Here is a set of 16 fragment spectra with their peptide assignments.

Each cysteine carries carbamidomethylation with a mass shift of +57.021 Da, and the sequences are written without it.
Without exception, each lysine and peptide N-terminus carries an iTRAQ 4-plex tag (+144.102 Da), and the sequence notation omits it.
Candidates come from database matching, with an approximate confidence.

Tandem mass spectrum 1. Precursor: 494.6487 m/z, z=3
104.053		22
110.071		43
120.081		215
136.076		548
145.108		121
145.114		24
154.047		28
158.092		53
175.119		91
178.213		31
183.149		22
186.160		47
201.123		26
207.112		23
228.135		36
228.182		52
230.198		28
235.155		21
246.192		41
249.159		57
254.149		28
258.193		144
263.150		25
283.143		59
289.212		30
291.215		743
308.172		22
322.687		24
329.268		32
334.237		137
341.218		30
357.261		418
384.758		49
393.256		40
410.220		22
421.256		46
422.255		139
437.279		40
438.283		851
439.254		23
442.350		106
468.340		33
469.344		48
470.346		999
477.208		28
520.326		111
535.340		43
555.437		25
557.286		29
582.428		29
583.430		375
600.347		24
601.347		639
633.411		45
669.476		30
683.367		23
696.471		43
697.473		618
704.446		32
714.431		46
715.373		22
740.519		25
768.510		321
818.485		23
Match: LVLINALYFK
Certainty: firm, 99%
Annotated peaks: 291.22 [y_1 +K]; 438.28 [y_2 +F]; 601.35 [y_3 +Y]; 714.43 [y_4 +L]; 258.19 [b_1 +L]; 357.26 [b_2 +V]; 470.35 [b_3 +L]; 583.43 [b_4 +I]; 697.47 [b_5 +N]; 768.51 [b_6 +A]; 421.26 [y_2-NH3]; 230.20 [a_1]; 329.27 [a_2]; 442.35 [a_3]; 555.44 [a_4]; 669.48 [a_5]; 740.52 [a_6]; 228.14 [internal-IN]; 341.22 [internal-LIN]; 120.08 [imm F]; 136.08 [imm Y]; 145.11 [tag ion]

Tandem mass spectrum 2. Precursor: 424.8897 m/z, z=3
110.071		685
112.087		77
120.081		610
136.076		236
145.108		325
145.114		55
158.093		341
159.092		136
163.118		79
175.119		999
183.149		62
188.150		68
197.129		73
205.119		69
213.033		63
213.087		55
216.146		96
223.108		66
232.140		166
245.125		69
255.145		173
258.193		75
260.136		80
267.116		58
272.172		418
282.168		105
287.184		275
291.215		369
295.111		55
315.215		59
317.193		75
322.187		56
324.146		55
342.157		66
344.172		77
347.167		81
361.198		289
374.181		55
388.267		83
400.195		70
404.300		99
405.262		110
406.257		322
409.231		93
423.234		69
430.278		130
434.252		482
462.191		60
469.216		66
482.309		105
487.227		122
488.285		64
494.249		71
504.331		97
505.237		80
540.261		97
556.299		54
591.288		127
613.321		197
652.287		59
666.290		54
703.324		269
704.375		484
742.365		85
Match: AAFPEGFHPR
Certainty: firm, 99%
Annotated peaks: 175.12 [y_1 +R]; 272.17 [y_2 +P]; 409.23 [y_3 +H]; 205.12 [y_3++]; 556.30 [y_4 +F]; 613.32 [y_5 +G]; 742.37 [y_6 +E]; 216.15 [b_1 +A]; 287.18 [b_2 +A]; 434.25 [b_3 +F]; 158.09 [y_1-NH3]; 255.15 [y_2-NH3]; 188.15 [a_1]; 406.26 [a_3]; 342.16 [internal-GFH]; 110.07 [imm H]; 112.09 [imm R-NH3]; 120.08 [imm F]; 145.11 [tag ion]

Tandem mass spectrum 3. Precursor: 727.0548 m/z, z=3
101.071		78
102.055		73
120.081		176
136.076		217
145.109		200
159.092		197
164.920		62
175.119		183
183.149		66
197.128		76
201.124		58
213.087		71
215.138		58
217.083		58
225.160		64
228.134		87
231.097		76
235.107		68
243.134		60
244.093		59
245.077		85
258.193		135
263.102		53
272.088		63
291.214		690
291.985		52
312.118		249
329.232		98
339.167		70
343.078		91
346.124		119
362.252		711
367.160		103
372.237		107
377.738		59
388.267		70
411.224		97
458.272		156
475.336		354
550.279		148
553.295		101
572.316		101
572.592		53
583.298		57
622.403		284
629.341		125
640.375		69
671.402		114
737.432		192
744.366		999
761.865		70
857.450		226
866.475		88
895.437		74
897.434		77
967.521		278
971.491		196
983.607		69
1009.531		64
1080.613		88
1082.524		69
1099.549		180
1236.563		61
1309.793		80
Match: LAENGDLNQLTEDFLAK
Certainty: firm, 99%
Annotated peaks: 291.21 [y_1 +K]; 362.25 [y_2 +A]; 475.34 [y_3 +L]; 622.40 [y_4 +F]; 737.43 [y_5 +D]; 866.48 [y_6 +E]; 967.52 [y_7 +T]; 1080.61 [y_8 +L]; 258.19 [b_1 +L]; 329.23 [b_2 +A]; 458.27 [b_3 +E]; 572.32 [b_4 +N]; 629.34 [b_5 +G]; 744.37 [b_6 +D]; 857.45 [b_7 +L]; 971.49 [b_8 +N]; 1099.55 [b_9 +Q]; 1082.52 [b_9-NH3]; 197.13 [internal-LT-H2O]; 213.09 [internal-TE-H2O]; 215.14 [internal-LT]; 217.08 [internal-ED-CO]; 228.13 [internal-LN]; 231.10 [internal-TE]; 235.11 [internal-DF-CO]; 244.09 [internal-EN]; 245.08 [internal-ED]; 263.10 [internal-DF]; 346.12 [internal-TED]; 101.07 [imm Q]; 102.06 [imm E]; 120.08 [imm F]; 145.11 [tag ion]

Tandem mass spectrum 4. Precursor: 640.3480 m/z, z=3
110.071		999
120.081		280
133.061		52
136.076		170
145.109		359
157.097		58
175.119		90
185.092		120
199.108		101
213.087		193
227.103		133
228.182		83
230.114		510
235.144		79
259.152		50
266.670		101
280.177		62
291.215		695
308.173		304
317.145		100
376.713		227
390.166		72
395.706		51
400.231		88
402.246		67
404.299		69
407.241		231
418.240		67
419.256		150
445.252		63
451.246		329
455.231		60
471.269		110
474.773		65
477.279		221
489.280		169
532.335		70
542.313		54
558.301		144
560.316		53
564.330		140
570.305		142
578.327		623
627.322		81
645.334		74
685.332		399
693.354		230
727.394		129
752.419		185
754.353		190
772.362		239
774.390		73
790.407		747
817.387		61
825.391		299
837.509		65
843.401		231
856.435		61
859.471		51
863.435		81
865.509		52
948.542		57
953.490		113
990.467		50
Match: KDYGITPEYICK
Certainty: firm, 99%
Annotated peaks: 291.22 [y_1 +K]; 451.25 [y_2 +C]; 564.33 [y_3 +I]; 727.39 [y_4 +Y]; 856.44 [y_5 +E]; 953.49 [y_6 +P]; 532.34 [b_2 +KD]; 266.67 [b_2++]; 752.42 [b_4 +YG]; 376.71 [b_4++]; 865.51 [b_5 +I]; 948.54 [b_6-H2O]; 474.77 [b_6-H2O++]; 837.51 [a_5]; 390.17 [internal-PEY]; 136.08 [imm Y]; 145.11 [tag ion]

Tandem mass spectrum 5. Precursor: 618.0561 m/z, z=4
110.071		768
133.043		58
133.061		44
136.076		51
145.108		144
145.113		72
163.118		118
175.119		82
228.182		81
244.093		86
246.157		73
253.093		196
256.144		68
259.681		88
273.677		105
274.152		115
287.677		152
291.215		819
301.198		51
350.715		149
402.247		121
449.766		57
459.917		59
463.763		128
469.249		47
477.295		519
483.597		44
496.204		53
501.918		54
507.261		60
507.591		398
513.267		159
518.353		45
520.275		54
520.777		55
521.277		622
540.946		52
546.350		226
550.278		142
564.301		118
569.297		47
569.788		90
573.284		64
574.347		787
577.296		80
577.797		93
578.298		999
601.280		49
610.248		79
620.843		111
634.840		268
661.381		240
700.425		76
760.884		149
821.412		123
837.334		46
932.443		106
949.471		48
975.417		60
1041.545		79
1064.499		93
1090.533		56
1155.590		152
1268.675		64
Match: EKPGPEDNLHDQCSPWK
Certainty: good, 90%
Annotated peaks: 291.22 [y_1 +K]; 477.30 [y_2 +W]; 574.35 [y_3 +P]; 287.68 [y_3++]; 661.38 [y_4 +S]; 821.41 [y_5 +C]; 949.47 [y_6 +Q]; 1064.50 [y_7 +D]; 601.28 [y_8++ +H]; 274.15 [b_1 +E]; 546.35 [b_2 +K]; 273.68 [b_2++]; 700.43 [b_4 +PG]; 350.72 [b_4++]; 463.76 [b_6++ +PE]; 1041.55 [b_7 +D]; 521.28 [b_7++]; 1155.59 [b_8 +N]; 578.30 [b_8++]; 1268.68 [b_9 +L]; 634.84 [b_9++]; 469.25 [b_10+++ +H]; 760.88 [b_11++ +D]; 507.59 [b_11+++]; 550.28 [b_12+++ +Q]; 932.44 [y_6-NH3]; 569.30 [b_8-H2O++]; 569.79 [b_8-NH3++]; 246.16 [a_1]; 518.35 [a_2]; 244.09 [internal-DQ]; 253.09 [internal-HD]; 496.20 [internal-PGPED]; 610.25 [internal-PGPEDN]; 110.07 [imm H]; 133.04 [imm C(cam)]; 145.11 [tag ion]

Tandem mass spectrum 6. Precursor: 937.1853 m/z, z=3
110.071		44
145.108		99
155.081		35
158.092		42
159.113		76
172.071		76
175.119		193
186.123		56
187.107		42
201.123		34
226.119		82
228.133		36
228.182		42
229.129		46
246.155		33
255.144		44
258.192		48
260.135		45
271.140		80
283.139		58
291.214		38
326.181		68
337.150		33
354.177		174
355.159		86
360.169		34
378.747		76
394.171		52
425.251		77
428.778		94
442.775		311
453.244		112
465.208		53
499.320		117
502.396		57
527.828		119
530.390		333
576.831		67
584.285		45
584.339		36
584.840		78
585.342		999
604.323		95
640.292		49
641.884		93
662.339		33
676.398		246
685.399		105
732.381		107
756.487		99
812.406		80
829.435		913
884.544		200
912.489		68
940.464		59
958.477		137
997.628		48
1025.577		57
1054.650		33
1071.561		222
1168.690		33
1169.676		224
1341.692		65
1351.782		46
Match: LKPEQLGDISVGNVLEPGAGAVMAR
Certainty: firm, 99%
Annotated peaks: 175.12 [y_1 +R]; 246.16 [y_2 +A]; 604.32 [y_6]; 732.38 [y_8 +GA]; 829.44 [y_9 +P]; 958.48 [y_10 +E]; 1071.56 [y_11 +L]; 1341.69 [y_14 +GNV]; 258.19 [b_1 +L]; 530.39 [b_2 +K]; 756.49 [b_4 +PE]; 378.75 [b_4++]; 884.54 [b_5 +Q]; 442.78 [b_5++]; 997.63 [b_6 +L]; 499.32 [b_6++]; 1054.65 [b_7 +G]; 527.83 [b_7++]; 1169.68 [b_8 +D]; 585.34 [b_8++]; 641.88 [b_9++ +I]; 685.40 [b_10++ +S]; 158.09 [y_1-NH3]; 229.13 [y_2-NH3]; 360.17 [y_3-NH3]; 812.41 [y_9-NH3]; 940.46 [y_10-H2O]; 662.34 [y_14-H2O++]; 576.83 [b_8-NH3++]; 1351.78 [b_10-H2O]; 676.40 [b_10-H2O++]; 502.40 [a_2]; 155.08 [internal-PG]; 159.11 [internal-SV-CO]; 172.07 [internal-GN]; 187.11 [internal-SV]; 201.12 [internal-IS]; 226.12 [internal-PGA]; 228.13 [internal-GAV]; 271.14 [internal-VGN]; 283.14 [internal-PGAG]; 337.15 [internal-PEQ-H2O]; 354.18 [internal-PGAGA]; 355.16 [internal-PEQ]; 453.24 [internal-PGAGAV]; 640.29 [internal-PEQLGD]; 145.11 [tag ion]

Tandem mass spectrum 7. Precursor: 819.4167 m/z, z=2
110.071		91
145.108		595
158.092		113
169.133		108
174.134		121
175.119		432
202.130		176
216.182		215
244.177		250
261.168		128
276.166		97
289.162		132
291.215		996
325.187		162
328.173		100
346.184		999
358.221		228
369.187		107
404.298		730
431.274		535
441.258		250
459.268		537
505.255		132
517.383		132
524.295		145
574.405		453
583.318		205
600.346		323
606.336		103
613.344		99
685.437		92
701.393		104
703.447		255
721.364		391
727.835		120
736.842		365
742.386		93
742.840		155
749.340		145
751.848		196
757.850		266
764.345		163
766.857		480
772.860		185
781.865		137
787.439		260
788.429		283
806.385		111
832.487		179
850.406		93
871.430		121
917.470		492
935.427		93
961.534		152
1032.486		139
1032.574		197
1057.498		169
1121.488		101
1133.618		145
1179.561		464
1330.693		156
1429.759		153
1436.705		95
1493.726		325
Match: GSGIFDESTPVQTR
Certainty: firm, 99%
Annotated peaks: 175.12 [y_1 +R]; 276.17 [y_2 +T]; 600.35 [y_5 +PVQ]; 701.39 [y_6 +T]; 788.43 [y_7 +S]; 917.47 [y_8 +E]; 1032.49 [y_9 +D]; 1179.56 [y_10 +F]; 1436.71 [y_13 +SGI]; 202.13 [b_1 +G]; 289.16 [b_2 +S]; 346.18 [b_3 +G]; 459.27 [b_4 +I]; 606.34 [b_5 +F]; 721.36 [b_6 +D]; 850.41 [b_7 +E]; 158.09 [y_1-NH3]; 583.32 [y_5-NH3]; 328.17 [b_3-H2O]; 441.26 [b_4-H2O]; 174.13 [a_1]; 261.17 [a_2]; 431.27 [a_4]; 325.19 [internal-PVQ]; 145.11 [tag ion]

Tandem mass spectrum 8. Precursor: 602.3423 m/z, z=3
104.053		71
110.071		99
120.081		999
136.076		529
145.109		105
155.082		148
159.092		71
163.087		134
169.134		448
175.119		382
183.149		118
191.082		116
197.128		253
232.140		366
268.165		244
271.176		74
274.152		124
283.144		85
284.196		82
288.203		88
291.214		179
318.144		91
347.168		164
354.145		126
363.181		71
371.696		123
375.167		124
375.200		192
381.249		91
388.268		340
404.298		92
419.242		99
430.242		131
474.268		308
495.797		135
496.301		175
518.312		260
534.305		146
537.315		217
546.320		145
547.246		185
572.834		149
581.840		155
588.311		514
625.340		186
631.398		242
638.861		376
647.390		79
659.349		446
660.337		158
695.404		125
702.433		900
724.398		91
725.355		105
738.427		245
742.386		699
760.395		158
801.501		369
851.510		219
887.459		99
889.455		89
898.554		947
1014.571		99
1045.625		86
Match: ETVNATFPVAIVMLR
Certainty: firm, 99%
Annotated peaks: 175.12 [y_1 +R]; 288.20 [y_2 +L]; 419.24 [y_3 +M]; 518.31 [y_4 +V]; 631.40 [y_5 +I]; 702.43 [y_6 +A]; 801.50 [y_7 +V]; 898.55 [y_8 +P]; 1045.63 [y_9 +F]; 274.15 [b_1 +E]; 375.20 [b_2 +T]; 474.27 [b_3 +V]; 588.31 [b_4 +N]; 659.35 [b_5 +A]; 760.40 [b_6 +T]; 271.18 [y_2-NH3]; 742.39 [b_6-H2O]; 889.46 [b_7-H2O]; 169.13 [internal-PV-CO]; 197.13 [internal-PV]; 268.17 [internal-PVA]; 284.20 [internal-VAI]; 381.25 [internal-PVAI]; 104.05 [imm M]; 120.08 [imm F]; 145.11 [tag ion]

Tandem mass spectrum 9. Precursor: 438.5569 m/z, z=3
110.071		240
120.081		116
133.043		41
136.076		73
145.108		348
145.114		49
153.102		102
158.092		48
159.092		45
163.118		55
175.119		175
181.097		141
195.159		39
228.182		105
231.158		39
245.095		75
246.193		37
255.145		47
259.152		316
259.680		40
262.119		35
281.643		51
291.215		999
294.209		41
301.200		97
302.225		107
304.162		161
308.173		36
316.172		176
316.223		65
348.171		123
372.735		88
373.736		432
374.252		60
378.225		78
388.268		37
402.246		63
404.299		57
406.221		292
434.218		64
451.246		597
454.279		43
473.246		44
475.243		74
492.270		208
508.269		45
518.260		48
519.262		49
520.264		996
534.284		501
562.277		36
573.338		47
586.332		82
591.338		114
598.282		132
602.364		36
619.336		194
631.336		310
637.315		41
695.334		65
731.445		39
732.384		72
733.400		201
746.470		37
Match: NFNVPM[+15.9949]CK
Certainty: firm, 99%
Annotated peaks: 291.22 [y_1 +K]; 451.25 [y_2 +C]; 598.28 [y_3 +M[+15.9949]]; 695.33 [y_4 +P]; 348.17 [y_4++]; 259.15 [b_1 +N]; 406.22 [b_2 +F]; 520.26 [b_3 +N]; 619.34 [b_4 +V]; 434.22 [y_2-NH3]; 534.28 [y_3-CH4SO]; 631.34 [y_4-CH4SO]; 316.17 [y_4-CH4SO++]; 231.16 [a_1]; 378.23 [a_2]; 492.27 [a_3]; 591.34 [a_4]; 245.10 [internal-PM[+15.9949]]; 262.12 [internal-FN]; 120.08 [imm F]; 133.04 [imm C(cam)]; 145.11 [tag ion]

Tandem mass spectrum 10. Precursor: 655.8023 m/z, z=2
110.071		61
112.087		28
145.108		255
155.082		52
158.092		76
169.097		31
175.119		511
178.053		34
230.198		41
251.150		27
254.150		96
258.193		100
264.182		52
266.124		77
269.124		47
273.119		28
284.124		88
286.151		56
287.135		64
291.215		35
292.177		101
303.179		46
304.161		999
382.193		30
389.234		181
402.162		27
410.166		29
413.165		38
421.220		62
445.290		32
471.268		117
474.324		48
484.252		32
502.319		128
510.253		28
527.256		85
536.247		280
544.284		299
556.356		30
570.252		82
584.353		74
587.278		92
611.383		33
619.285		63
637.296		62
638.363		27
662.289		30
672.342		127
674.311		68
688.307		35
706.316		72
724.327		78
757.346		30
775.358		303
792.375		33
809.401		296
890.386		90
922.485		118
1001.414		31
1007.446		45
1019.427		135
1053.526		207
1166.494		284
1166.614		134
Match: FEDTSPADER
Certainty: firm, 99%
Annotated peaks: 175.12 [y_1 +R]; 304.16 [y_2 +E]; 587.28 [y_5 +PAD]; 674.31 [y_6 +S]; 775.36 [y_7 +T]; 890.39 [y_8 +D]; 1019.43 [y_9 +E]; 292.18 [b_1 +F]; 421.22 [b_2 +E]; 536.25 [b_3 +D]; 637.30 [b_4 +T]; 724.33 [b_5 +S]; 1007.45 [b_8 +PAD]; 158.09 [y_1-NH3]; 286.15 [y_2-H2O]; 287.14 [y_2-NH3]; 402.16 [y_3-NH3]; 570.25 [y_5-NH3]; 757.35 [y_7-H2O]; 1001.41 [y_9-H2O]; 619.29 [b_4-H2O]; 706.32 [b_5-H2O]; 264.18 [a_1]; 169.10 [internal-PA]; 284.12 [internal-PAD]; 413.17 [internal-PADE]; 112.09 [imm R-NH3]; 145.11 [tag ion]

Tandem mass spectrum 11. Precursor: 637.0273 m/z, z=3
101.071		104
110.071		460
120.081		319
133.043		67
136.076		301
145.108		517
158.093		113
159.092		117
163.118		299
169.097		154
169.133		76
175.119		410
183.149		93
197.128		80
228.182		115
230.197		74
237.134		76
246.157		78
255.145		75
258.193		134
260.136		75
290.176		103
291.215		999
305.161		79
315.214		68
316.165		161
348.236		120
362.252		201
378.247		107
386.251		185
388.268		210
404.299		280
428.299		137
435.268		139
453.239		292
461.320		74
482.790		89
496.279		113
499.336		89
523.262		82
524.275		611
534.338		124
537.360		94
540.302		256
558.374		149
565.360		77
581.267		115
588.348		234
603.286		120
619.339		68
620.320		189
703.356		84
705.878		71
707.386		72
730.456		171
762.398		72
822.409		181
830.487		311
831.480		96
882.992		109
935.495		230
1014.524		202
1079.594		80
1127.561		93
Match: IQIPRPDDPSNQIK
Certainty: firm, 99%
Annotated peaks: 291.22 [y_1 +K]; 404.30 [y_2 +I]; 830.49 [y_6]; 705.88 [y_11++]; 258.19 [b_1 +I]; 386.25 [b_2 +Q]; 499.34 [b_3 +I]; 482.79 [b_7++]; 1079.59 [b_8 +D]; 540.30 [b_8++]; 230.20 [a_1]; 581.27 [internal-PRPDD]; 101.07 [imm Q]; 145.11 [tag ion]

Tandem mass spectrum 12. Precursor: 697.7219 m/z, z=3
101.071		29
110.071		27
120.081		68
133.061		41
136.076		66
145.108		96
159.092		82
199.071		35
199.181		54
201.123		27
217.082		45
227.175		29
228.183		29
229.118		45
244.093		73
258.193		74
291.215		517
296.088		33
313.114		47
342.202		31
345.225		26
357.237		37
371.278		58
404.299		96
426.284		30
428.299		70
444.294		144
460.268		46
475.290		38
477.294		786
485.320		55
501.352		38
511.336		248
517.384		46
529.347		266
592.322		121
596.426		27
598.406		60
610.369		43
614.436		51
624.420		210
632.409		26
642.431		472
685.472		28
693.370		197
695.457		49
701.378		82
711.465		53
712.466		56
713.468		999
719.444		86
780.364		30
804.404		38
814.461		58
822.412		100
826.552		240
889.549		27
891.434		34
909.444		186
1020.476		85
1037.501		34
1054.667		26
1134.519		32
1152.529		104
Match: ILGTLALIDQSETDWK
Certainty: firm, 99%
Annotated peaks: 291.22 [y_1 +K]; 477.29 [y_2 +W]; 592.32 [y_3 +D]; 693.37 [y_4 +T]; 822.41 [y_5 +E]; 909.44 [y_6 +S]; 1037.50 [y_7 +Q]; 1152.53 [y_8 +D]; 258.19 [b_1 +I]; 371.28 [b_2 +L]; 428.30 [b_3 +G]; 529.35 [b_4 +T]; 642.43 [b_5 +L]; 713.47 [b_6 +A]; 826.55 [b_7 +L]; 1054.67 [b_9 +ID]; 460.27 [y_2-NH3]; 804.40 [y_5-H2O]; 891.43 [y_6-H2O]; 1020.48 [y_7-NH3]; 1134.52 [y_8-H2O]; 511.34 [b_4-H2O]; 624.42 [b_5-H2O]; 695.46 [b_6-H2O]; 501.35 [a_4]; 614.44 [a_5]; 685.47 [a_6]; 199.07 [internal-SE-H2O]; 199.18 [internal-LI-CO]; 201.12 [internal-ID-CO]; 217.08 [internal-SE]; 227.18 [internal-LI]; 229.12 [internal-ID]; 244.09 [internal-DQ]; 342.20 [internal-LID]; 101.07 [imm Q]; 159.09 [imm W]; 145.11 [tag ion]

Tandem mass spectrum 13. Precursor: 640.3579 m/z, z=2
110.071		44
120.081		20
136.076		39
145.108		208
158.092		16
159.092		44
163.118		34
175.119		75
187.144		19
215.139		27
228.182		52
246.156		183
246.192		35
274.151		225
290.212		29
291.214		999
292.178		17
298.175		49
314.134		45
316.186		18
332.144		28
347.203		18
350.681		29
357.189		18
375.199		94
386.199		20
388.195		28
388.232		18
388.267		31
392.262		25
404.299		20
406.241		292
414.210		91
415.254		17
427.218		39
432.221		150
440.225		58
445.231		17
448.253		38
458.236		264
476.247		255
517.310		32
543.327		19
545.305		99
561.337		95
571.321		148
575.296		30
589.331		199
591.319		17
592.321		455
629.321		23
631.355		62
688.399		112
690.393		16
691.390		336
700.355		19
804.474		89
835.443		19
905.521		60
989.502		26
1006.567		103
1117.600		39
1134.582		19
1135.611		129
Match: ETTIVWDK
Certainty: firm, 99%
Annotated peaks: 291.21 [y_1 +K]; 406.24 [y_2 +D]; 592.32 [y_3 +W]; 691.39 [y_4 +V]; 804.47 [y_5 +I]; 905.52 [y_6 +T]; 1006.57 [y_7 +T]; 274.15 [b_1 +E]; 375.20 [b_2 +T]; 476.25 [b_3 +T]; 589.33 [b_4 +I]; 688.40 [b_5 +V]; 989.50 [b_7 +WD]; 388.23 [y_2-H2O]; 575.30 [y_3-NH3]; 357.19 [b_2-H2O]; 458.24 [b_3-H2O]; 571.32 [b_4-H2O]; 246.16 [a_1]; 347.20 [a_2]; 448.25 [a_3]; 561.34 [a_4]; 631.36 [p-H2O++]; 187.14 [internal-TI-CO]; 215.14 [internal-TI]; 298.18 [internal-TTI-H2O]; 316.19 [internal-TTI]; 415.25 [internal-TTIV]; 159.09 [imm W]; 145.11 [tag ion]

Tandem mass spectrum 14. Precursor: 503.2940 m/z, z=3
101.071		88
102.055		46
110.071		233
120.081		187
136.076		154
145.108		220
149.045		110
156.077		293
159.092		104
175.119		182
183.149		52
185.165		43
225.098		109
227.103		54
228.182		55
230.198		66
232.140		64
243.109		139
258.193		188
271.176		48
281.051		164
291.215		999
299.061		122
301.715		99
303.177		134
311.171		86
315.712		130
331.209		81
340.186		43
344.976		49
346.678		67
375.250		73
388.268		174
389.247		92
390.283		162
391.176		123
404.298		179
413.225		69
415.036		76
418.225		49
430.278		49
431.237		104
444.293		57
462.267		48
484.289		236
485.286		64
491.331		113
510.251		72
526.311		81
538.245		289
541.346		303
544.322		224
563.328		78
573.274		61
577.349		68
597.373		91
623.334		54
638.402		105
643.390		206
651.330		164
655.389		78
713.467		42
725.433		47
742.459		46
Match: LPELQQNPLVGR
Certainty: firm, 99%
Annotated peaks: 175.12 [y_1 +R]; 232.14 [y_2 +G]; 331.21 [y_3 +V]; 444.29 [y_4 +L]; 541.35 [y_5 +P]; 271.18 [y_5++]; 655.39 [y_6 +N]; 258.19 [b_1 +L]; 484.29 [b_3 +PE]; 597.37 [b_4 +L]; 725.43 [b_5 +Q]; 230.20 [a_1]; 101.07 [imm Q]; 102.06 [imm E]; 145.11 [tag ion]

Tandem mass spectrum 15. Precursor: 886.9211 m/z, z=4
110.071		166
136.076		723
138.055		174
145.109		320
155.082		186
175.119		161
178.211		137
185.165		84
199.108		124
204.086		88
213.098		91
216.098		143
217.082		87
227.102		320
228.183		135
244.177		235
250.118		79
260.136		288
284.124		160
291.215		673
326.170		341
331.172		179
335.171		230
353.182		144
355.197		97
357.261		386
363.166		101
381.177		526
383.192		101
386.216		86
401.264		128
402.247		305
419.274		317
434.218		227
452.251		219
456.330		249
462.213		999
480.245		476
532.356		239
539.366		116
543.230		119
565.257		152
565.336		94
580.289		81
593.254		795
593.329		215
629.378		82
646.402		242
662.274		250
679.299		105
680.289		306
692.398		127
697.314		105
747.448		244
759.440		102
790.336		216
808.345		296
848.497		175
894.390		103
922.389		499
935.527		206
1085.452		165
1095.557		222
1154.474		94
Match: DAMMSQNYSETPGPEVIVNNQCSTTNLQK
Certainty: firm, 99%
Annotated peaks: 291.22 [y_1 +K]; 419.27 [y_2 +Q]; 532.36 [y_3 +L]; 646.40 [y_4 +N]; 747.45 [y_5 +T]; 848.50 [y_6 +T]; 935.53 [y_7 +S]; 1095.56 [y_8 +C]; 260.14 [b_1 +D]; 331.17 [b_2 +A]; 462.21 [b_3 +M]; 593.25 [b_4 +M]; 680.29 [b_5 +S]; 808.35 [b_6 +Q]; 922.39 [b_7 +N]; 1085.45 [b_8 +Y]; 401.26 [y_2-H2O]; 402.25 [y_2-NH3]; 629.38 [y_4-NH3]; 662.27 [b_5-H2O]; 790.34 [b_6-H2O]; 1154.47 [b_9-H2O]; 434.22 [a_3]; 565.26 [a_4]; 894.39 [a_7]; 155.08 [internal-PG]; 199.11 [internal-TP]; 216.10 [internal-SQ]; 217.08 [internal-SE]; 227.10 [internal-PE]; 284.12 [internal-GPE]; 326.17 [internal-PEV]; 353.18 [internal-TPGP]; 381.18 [internal-PGPE]; 383.19 [internal-GPEV]; 480.25 [internal-PGPEV]; 593.33 [internal-PGPEVI]; 136.08 [imm Y]; 145.11 [tag ion]

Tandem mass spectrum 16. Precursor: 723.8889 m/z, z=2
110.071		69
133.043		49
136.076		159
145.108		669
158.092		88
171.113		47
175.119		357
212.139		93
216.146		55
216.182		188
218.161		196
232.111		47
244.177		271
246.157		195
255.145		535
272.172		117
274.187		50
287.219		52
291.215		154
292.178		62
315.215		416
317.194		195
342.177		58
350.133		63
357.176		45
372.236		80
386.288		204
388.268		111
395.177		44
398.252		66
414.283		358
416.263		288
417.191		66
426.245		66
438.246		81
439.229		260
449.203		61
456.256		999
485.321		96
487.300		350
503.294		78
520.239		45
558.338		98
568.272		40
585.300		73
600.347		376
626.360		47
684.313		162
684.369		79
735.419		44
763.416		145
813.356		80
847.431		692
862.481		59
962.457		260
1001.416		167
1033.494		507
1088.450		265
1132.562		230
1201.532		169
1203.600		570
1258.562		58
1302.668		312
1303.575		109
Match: VAVADYVEPSPR
Certainty: firm, 99%
Annotated peaks: 175.12 [y_1 +R]; 272.17 [y_2 +P]; 456.26 [y_4 +PS]; 585.30 [y_5 +E]; 684.37 [y_6 +V]; 847.43 [y_7 +Y]; 962.46 [y_8 +D]; 1033.49 [y_9 +A]; 1132.56 [y_10 +V]; 1203.60 [y_11 +A]; 244.18 [b_1 +V]; 315.22 [b_2 +A]; 414.28 [b_3 +V]; 485.32 [b_4 +A]; 600.35 [b_5 +D]; 763.42 [b_6 +Y]; 862.48 [b_7 +V]; 158.09 [y_1-NH3]; 255.15 [y_2-NH3]; 342.18 [y_3-NH3]; 438.25 [y_4-H2O]; 439.23 [y_4-NH3]; 568.27 [y_5-NH3]; 216.18 [a_1]; 287.22 [a_2]; 386.29 [a_3]; 735.42 [a_6]; 171.11 [internal-AV]; 350.13 [internal-ADY]; 357.18 [internal-AVAD]; 449.20 [internal-VADY]; 136.08 [imm Y]; 145.11 [tag ion]

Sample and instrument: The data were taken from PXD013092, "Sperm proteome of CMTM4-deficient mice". Sample origin: Mus musculus. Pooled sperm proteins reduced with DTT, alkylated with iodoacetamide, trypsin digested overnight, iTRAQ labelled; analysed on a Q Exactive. Sample details: material: sperm; itraq mix: Cmtm4 knockout and wild type. Proteolytic enzyme: trypsin. The measurements were made on Q Exactive.